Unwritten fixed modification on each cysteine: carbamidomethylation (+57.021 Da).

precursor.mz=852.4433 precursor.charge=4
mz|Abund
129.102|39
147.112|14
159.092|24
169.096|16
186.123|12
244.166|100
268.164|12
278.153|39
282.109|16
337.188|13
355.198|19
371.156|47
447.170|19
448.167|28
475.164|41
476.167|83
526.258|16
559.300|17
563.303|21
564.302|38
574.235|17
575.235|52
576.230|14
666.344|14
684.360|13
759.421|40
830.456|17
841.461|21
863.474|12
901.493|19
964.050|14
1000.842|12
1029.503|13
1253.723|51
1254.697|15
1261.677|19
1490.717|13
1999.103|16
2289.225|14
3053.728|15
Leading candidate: DSPAVSLSEPATQQASLDVEKPVGVAASLSDIPK 60%
Neutral mass: 3405.744 Da
Peaks accounted for: 129.102: y1-18, 147.112: y1, 244.166: y2, 268.164: internal-PAV, 282.109: b3-18, 337.188: internal-EKP-18, 355.198: internal-EKP, 371.156: b4, 526.258: internal-PATQQ, 559.300: y5, 759.421: y7, 830.456: y8, 901.493: y9, 1253.723: y13

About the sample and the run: organism=Homo sapiens. The digest was prepared with trypsin. MS2 fragmentation method: HCD.